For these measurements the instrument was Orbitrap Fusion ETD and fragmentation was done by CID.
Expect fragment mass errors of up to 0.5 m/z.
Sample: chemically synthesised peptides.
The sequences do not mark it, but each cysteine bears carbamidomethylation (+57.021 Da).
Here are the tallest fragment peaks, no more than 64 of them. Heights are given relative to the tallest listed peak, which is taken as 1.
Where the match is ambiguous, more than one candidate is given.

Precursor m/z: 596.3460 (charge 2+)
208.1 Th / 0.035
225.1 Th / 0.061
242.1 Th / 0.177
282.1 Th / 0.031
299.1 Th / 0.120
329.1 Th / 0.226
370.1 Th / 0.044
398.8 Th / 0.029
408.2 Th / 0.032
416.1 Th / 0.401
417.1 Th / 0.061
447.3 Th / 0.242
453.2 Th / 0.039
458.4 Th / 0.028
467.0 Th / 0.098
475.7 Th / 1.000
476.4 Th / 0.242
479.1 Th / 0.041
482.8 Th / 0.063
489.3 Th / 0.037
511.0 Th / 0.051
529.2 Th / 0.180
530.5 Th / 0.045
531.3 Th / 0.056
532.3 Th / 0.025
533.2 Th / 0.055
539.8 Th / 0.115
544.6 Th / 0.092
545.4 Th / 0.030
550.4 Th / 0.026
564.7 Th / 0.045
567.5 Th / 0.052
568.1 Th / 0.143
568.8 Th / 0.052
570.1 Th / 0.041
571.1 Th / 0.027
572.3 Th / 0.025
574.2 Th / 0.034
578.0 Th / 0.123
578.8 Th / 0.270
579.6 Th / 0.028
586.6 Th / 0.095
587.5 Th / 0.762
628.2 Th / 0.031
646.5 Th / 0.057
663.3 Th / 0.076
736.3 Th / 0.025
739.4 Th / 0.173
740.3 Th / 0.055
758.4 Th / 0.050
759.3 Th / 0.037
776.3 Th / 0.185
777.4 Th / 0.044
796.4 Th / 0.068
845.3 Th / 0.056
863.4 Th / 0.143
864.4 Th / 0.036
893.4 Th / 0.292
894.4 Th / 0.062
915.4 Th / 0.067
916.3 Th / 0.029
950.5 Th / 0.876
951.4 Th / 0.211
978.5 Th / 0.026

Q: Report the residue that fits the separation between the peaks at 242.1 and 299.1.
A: Gap 57.0: glycine (G), residue mass 57.0.

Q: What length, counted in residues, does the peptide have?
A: The peptide has 12 residues.

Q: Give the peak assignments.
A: y3 = 329.1 | y4 = 416.1 | y5 = 529.2 | y7 = 739.4 | y8 = 796.4 | y9 = 893.4 | y9++ = 447.3 | y10 = 950.5 | y10++ = 475.7 | y11++ = 539.8 | b2 = 242.1 | b3 = 299.1 | b5 = 453.2 | b7 = 663.3 | b8 = 776.3 | b9 = 863.4 | b2-NH3 = 225.1 | b3-NH3 = 282.1 | b6-NH3 = 533.2 | b8-H2O = 758.4 | b9-H2O = 845.3 | parent-H2O++ = 587.5 | y4 M+1 = 417.1 | y7 M+1 = 740.3 | b8 M+1 = 777.4 | b9 M+1 = 864.4 | y9 M+1 = 894.4 | y10 M+1 = 951.4

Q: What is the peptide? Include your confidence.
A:
1) LQGPGPILSPGR 99%

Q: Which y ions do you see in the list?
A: y3, y4, y5, y7, y8, y9, y10 and y11.

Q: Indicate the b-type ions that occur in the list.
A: b2, b3, b5, b7, b8 and b9.

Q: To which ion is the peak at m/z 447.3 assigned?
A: m/z 447.3 corresponds to y9++, i.e. the last 9 residues (PGPILSPGR), charge 2+.